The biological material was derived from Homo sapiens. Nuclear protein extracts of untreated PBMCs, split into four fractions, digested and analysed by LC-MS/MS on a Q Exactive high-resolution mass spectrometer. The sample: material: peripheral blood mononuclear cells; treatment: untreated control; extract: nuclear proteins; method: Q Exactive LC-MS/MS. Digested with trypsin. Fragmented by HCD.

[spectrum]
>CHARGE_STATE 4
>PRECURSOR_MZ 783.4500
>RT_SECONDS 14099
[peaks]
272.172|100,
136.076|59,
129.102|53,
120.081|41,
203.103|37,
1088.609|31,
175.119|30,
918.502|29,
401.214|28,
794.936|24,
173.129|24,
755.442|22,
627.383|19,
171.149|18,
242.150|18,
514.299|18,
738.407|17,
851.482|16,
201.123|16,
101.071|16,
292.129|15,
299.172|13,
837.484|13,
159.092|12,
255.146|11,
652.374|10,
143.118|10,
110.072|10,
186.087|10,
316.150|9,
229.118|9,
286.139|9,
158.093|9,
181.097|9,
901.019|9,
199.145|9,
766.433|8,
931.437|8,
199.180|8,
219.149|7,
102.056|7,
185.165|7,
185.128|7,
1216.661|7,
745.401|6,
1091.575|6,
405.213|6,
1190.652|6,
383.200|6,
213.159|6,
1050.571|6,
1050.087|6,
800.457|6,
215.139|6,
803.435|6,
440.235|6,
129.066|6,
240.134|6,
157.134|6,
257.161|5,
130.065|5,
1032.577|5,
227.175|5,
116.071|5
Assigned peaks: {"y2": 272.172, "imm. Y": 136.076, "internal-TT": 203.103, "y9": 1088.609, "y1": 175.119, "y7": 918.502, "y3": 401.214, "b14++": 794.936, "y6": 755.442, "y5": 627.383, "a2": 171.149, "internal-LQ": 242.150, "y4": 514.299, "y6-NH3": 738.407, "b15++": 851.482, "internal-LD-CO": 201.123, "imm. Q": 101.071, "internal-YQ": 292.129, "internal-LQG": 299.172, "y2-NH3": 255.146, "b11++": 652.374, "internal-QG": 186.087, "internal-LD": 229.118, "internal-LDG": 286.139, "y1-NH3": 158.093, "b16++": 901.019, "b2": 199.145, "b13++": 766.433, "internal-LL-CO": 199.180, "imm. E": 102.056, "internal-VL-CO": 185.165, "y10": 1216.661, "b9": 1091.575, "internal-LYQ": 405.213, "b10": 1190.652, "y3-H2O": 383.200, "internal-VL": 213.159, "b19++": 1050.087, "b7": 800.457, "internal-LL": 227.175}
Candidate peptides:
  VVKDTTRYQVLLDGLVLQGLYQLLEPR isolated at M+1 | 0.90
Calculated mass: 3128.7598 Da
Share of listed intensity explained: 72%
Neutral mass: 3129.771 Da (M+1 peak)
Order not shown by the fragments: K3-R7, Y8-Q9, L12-D13